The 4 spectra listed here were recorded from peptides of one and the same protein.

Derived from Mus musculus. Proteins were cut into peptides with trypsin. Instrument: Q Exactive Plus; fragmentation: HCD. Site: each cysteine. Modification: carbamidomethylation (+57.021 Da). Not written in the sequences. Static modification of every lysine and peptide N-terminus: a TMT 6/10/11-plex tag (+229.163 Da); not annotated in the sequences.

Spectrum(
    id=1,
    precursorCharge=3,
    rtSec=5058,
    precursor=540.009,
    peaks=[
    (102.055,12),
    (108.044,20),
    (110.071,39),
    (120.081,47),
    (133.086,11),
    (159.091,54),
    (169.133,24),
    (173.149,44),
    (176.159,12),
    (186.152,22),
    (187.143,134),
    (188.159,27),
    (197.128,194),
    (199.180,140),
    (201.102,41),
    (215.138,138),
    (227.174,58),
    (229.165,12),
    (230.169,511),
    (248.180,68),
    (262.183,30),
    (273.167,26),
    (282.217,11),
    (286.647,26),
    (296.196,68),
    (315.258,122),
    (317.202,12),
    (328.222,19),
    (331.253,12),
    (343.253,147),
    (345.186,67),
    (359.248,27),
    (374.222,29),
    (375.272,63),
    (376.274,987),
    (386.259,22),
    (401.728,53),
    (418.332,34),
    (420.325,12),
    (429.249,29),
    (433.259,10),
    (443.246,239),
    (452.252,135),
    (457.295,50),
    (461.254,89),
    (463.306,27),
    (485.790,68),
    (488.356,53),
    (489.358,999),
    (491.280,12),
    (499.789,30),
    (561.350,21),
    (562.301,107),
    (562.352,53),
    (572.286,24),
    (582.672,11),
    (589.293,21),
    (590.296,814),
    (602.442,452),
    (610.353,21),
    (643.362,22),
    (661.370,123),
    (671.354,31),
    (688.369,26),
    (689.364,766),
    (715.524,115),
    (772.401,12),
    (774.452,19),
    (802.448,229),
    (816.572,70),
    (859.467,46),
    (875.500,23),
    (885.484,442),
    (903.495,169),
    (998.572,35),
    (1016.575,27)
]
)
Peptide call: SGSEVLTLLLK
ID confidence: confident, 99%
Competing matches: n/a
Assignments:
  102.06 immonium E
  187.14 int LT-CO
  197.13 int LT-H2O
  199.18 int LL-CO
  215.14 int LT
  227.17 int LL
  230.17 whole tag
  317.20 b1
  328.22 int LTL
  359.25 y1-NH3
  374.22 b2
  376.27 y1
  433.26 a3
  443.25 b3-H2O
  461.25 b3
  489.36 y2
  562.30 a4
  572.29 b4-H2O
  590.30 b4
  602.44 y3
  661.37 a5
  671.35 b5-H2O
  689.36 b5
  715.52 y4
  774.45 a6
  802.45 b6
  816.57 y5
  875.50 a7
  885.48 b7-H2O
  903.50 b7
  998.57 b8-H2O
  1016.58 b8

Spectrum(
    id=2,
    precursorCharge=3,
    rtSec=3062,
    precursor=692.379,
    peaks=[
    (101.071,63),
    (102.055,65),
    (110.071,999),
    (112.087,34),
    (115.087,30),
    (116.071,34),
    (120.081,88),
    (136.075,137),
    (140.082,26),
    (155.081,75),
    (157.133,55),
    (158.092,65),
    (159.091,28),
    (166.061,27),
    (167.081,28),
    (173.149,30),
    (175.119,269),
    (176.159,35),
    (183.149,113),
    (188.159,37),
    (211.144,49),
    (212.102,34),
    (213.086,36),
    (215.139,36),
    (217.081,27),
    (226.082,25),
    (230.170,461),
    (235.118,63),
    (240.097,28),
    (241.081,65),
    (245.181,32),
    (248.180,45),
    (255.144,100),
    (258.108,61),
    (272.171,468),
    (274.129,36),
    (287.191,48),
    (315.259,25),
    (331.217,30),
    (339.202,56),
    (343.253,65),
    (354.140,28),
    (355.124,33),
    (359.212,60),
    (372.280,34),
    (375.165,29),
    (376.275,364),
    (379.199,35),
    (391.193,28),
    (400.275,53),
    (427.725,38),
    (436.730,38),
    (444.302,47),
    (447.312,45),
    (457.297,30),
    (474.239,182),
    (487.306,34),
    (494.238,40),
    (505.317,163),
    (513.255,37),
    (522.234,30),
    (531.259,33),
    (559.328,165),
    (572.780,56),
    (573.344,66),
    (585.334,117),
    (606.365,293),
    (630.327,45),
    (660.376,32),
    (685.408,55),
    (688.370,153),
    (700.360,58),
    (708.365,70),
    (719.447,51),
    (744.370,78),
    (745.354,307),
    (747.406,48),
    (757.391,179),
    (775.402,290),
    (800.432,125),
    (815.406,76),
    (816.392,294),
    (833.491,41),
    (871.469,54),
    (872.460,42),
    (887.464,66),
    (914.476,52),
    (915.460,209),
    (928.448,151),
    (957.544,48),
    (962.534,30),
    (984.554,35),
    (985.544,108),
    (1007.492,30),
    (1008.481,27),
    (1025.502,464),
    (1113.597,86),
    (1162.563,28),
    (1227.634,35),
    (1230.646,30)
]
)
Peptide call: LTDESPIQENLTEK
ID confidence: confident, 99%
Competing matches: n/a
Assignments:
  101.07 immonium Q
  102.06 immonium E
  230.17 whole tag
  315.26 a1
  339.20 int PIQ
  343.25 b1
  376.28 y1
  444.30 b2
  487.31 y2-H2O
  505.32 y2
  559.33 b3
  606.37 y3
  660.38 a4
  688.37 b4
  719.45 y4
  747.41 a5
  757.39 b5-H2O
  775.40 b5
  833.49 y5
  872.46 b6
  957.54 a7
  962.53 y6
  985.54 b7
  1113.60 b8

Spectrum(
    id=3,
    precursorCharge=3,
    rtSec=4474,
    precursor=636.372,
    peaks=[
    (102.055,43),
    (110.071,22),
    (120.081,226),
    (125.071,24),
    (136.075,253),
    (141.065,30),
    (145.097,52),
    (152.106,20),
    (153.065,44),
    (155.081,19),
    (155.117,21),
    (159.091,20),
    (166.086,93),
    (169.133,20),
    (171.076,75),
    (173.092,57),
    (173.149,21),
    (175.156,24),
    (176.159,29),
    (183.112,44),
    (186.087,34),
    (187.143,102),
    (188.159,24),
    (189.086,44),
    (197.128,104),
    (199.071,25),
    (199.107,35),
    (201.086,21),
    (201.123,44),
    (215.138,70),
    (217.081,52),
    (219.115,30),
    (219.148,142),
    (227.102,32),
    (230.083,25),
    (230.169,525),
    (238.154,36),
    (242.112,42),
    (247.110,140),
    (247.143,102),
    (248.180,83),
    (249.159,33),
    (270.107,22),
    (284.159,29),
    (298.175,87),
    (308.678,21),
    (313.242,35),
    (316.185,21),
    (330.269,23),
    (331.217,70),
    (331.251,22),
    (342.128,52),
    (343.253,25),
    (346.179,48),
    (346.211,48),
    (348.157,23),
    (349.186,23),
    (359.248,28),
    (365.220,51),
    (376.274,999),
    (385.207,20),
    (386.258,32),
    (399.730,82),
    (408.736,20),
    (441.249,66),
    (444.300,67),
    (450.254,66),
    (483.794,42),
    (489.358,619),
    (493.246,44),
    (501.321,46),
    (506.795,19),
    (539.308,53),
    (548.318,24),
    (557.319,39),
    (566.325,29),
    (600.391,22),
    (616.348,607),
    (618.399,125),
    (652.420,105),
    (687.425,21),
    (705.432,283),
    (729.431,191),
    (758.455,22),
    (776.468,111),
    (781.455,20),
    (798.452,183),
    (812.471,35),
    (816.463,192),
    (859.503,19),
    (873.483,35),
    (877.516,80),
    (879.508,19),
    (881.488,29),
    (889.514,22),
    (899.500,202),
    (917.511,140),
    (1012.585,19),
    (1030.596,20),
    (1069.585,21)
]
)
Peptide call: TIGDLSTLTASEIK
ID confidence: confident, 99%
Competing matches: n/a
Assignments:
  102.06 immonium E
  145.10 int TA-CO
  155.08 int TA-H2O
  171.08 int ST-H2O
  173.09 int TA
  183.11 int LS-H2O
  187.14 int TL-CO
  189.09 int ST
  197.13 int TL-H2O
  199.07 int SE-H2O
  201.12 int LS
  215.14 int TL
  217.08 int SE
  230.17 whole tag
  298.18 int TLT-H2O
  316.19 int TLT
  331.22 b1
  359.25 y1-NH3
  376.27 y1
  444.30 b2
  489.36 y2
  501.32 b3
  600.39 y3-H2O
  616.35 b4
  618.40 y3
  687.43 y4-H2O
  705.43 y4
  729.43 b5
  758.46 y5-H2O
  776.47 y5
  798.45 b6-H2O
  816.46 b6
  859.50 y6-H2O
  877.52 y6
  889.51 a7
  899.50 b7-H2O
  917.51 b7
  1012.59 b8-H2O
  1030.60 b8

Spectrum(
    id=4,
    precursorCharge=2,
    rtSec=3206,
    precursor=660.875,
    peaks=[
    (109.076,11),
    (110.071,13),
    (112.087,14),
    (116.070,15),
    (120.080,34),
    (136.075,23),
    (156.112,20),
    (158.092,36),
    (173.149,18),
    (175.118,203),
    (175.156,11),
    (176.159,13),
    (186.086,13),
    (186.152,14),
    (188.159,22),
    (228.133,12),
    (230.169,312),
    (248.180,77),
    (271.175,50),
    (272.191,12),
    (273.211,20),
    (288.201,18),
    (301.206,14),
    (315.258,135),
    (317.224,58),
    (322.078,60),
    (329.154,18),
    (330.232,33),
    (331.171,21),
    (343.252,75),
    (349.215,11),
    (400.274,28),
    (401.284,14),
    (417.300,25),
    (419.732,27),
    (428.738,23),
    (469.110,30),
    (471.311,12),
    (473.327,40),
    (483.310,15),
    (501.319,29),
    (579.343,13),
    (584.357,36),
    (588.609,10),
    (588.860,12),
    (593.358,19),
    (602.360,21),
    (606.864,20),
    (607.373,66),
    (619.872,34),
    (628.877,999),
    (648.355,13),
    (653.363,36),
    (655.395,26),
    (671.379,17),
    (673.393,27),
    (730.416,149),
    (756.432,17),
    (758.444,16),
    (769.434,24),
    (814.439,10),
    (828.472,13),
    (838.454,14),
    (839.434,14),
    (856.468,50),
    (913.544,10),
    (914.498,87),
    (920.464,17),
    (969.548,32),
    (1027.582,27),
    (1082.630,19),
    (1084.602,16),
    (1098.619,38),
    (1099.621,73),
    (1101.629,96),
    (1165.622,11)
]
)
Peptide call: LGTM(ox)ANSIIR
ID confidence: confident, 99%
Competing matches: n/a
Assignments:
  112.09 immonium R-NH3
  158.09 y1-NH3
  175.12 y1
  230.17 whole tag
  271.18 y2-NH3
  288.20 y2
  315.26 a1
  343.25 b1
  400.27 b2
  401.28 y3
  473.33 a3
  483.31 b3-H2O
  501.32 b3
  584.36 b4-CH4SO
  602.36 y5
  628.88 precursor-CH4SO++
  648.36 b4
  655.40 b5-CH4SO
  673.39 y6
  756.43 y7-CH4SO
  769.43 b6-CH4SO
  856.47 b7-CH4SO
  914.50 y9-CH4SO
  920.46 b7
  969.55 b8-CH4SO
  1082.63 b9-CH4SO

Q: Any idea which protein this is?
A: Telomere-associated protein RIF1 (Rif1, Q6PR54).